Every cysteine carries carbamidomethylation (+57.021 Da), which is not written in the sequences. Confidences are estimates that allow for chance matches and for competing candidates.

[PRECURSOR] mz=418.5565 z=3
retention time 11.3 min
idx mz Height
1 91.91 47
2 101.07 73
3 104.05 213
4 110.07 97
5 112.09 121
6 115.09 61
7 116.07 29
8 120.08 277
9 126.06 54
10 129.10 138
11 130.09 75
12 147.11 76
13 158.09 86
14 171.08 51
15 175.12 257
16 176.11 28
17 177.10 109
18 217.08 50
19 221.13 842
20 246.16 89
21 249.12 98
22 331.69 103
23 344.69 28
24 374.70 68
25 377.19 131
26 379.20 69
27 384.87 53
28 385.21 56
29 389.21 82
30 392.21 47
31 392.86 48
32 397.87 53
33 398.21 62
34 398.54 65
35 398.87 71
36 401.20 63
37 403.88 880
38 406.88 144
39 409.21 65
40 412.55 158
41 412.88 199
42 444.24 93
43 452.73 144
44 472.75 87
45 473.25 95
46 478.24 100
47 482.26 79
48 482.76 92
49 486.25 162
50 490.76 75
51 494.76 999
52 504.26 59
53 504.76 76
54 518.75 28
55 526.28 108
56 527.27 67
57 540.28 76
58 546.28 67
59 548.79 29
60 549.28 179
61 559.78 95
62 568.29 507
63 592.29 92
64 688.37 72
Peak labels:
| m/z | ion |
|---|---|
| 175.12 | y1 +R |
| 246.16 | y2 +A |
| 377.19 | y3 +M |
| 478.24 | y4 +T |
| 592.29 | y5 +N |
| 374.70 | y6++ +R |
| 384.87 | y9+++ +FTR |
| 249.12 | b2 +TF |
| 331.69 | b5++ +TRR |
| 504.76 | b8++ +NTM |
| 540.28 | b9++ +A |
| 158.09 | y1-NH3 |
| 444.24 | y7-NH3++ |
| 494.76 | y8-NH3++ |
| 568.29 | y9-NH3++ |
| 221.13 | a2 |
| 412.55 | parent-H2O+++ |
| 412.88 | parent-NH3+++ |
| 104.05 | M immonium |
| 112.09 | R-NH3 immonium |
| 120.08 | F immonium |
| 385.21 | y9+++ M+1 |
Putative peptide: TFTRRNTMAR
Reliability: 99%
Modified residues: none | Formula: C51H88N20O15S | Theoretical neutral mass: 1252.6459 Da | Share of listed intensity explained: 54% | Bond coverage: 8 of 9 | From protein: Transcriptional repressor CTCF (CTCF, P49711) | Protein positions: 563-572 | Order not shown by the fragments: T3-R4

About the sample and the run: Organism of origin: Homo sapiens. Recorded for this sample: strain: U2OS; treatment: hydroxyurea; time: 24 h; extract: His10-SUMO-2 conjugate purification (denaturing). Enzymatic digestion was performed using trypsin. Fragmentation by HCD.